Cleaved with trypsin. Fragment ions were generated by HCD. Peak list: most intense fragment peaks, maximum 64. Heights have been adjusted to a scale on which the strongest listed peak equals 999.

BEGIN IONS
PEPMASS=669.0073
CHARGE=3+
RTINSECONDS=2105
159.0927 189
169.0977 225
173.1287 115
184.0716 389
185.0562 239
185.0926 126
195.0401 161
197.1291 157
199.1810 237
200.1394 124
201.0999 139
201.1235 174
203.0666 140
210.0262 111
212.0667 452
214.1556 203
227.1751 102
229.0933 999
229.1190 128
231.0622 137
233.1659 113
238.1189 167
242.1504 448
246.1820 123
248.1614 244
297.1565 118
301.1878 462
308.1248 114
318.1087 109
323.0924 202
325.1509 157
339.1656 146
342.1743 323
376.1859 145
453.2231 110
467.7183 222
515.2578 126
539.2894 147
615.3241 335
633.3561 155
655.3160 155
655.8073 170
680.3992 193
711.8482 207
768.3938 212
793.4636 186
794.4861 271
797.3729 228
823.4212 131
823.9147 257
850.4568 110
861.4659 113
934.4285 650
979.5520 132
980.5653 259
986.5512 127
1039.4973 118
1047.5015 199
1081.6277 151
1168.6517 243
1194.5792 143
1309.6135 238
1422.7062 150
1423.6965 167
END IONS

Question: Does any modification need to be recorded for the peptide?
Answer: No, none.

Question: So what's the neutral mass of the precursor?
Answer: 2004.000 Da, which is the difference m/z − 1.00728 multiplied by 3.

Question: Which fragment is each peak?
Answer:
248.16,y2
539.29,y4
797.37,y6
934.43,y7
467.72,y7++
1047.50,y8
1194.58,y9
1309.61,y10
655.32,y10++
1422.71,y11
711.85,y11++
768.39,y12++
229.09,b2
342.17,b3
515.26,y8-H2O++
823.42,y13-H2O++
823.91,y13-NH3++
212.07,b2-NH3
325.15,b3-NH3
201.10,a2
199.18,internal II-CO
201.12,internal ID-CO
214.16,internal IQ-CO
227.18,internal II
229.12,internal ID
242.15,internal IQ
376.19,internal IDF

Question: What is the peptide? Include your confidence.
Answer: NNIQIIDFIHEEYQTK
Certainty: 99%